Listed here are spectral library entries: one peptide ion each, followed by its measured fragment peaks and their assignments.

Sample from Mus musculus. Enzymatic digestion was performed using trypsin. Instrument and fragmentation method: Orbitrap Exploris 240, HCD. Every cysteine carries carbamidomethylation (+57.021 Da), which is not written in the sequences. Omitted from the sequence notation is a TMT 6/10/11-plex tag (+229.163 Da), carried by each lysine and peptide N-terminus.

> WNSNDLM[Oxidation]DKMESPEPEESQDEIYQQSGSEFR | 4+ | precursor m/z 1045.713
136.074[40] imm(Y)
138.053[15]
175.116[20] y1
181.094[12]
199.105[21] int. PE-CO
204.084[10]
216.095[14] int. SQ
227.099[47] int. PE
228.107[20]
230.166[42] tag ion
245.073[10] int. DE
248.176[20]
305.156[10] y2-NH3
321.150[15]
322.182[33] y2
356.139[27] int. EPE
376.270[15]
429.713[13]
451.222[9] y3
460.707[12] y8-H2O++
530.282[10] b2
538.254[12] y4
570.800[9]
595.273[31] y5
614.822[13]
679.341[12]
682.304[74] y6
686.251[18] int. PEESQD
731.354[11] b4
789.891[12] b9++
793.338[13] y7-NH3
810.359[60] y7
815.292[13]
823.412[11]
846.381[40] b5
855.410[20] b10++
887.933[22]
917.449[12]
919.928[17] b11++
920.430[44]
921.398[18] y8-NH3
922.943[11]
931.456[21]
931.947[30]
938.415[41] y8
954.440[10] b12-H2O++
963.449[21] b12++
963.946[38] b12++ M+1
968.553[10]
1030.493[28]
1051.022[14]
1062.490[10]
1067.985[10] b14-NH3++
1076.491[50] b14++
1101.476[100] y9
1157.523[21] b8-CH4SO
1158.044[14]
1158.530[23] b8-CH4SO M+1
1203.625[9]
1214.558[26] y10
1222.549[16]
1343.600[11] y11
1387.617[11]
1458.626[18] y12
Confidence: probable
Other candidates: WNSNDLMDKM[Oxidation]ESPEPEESQDEIYQQSGSEFR [unlikely]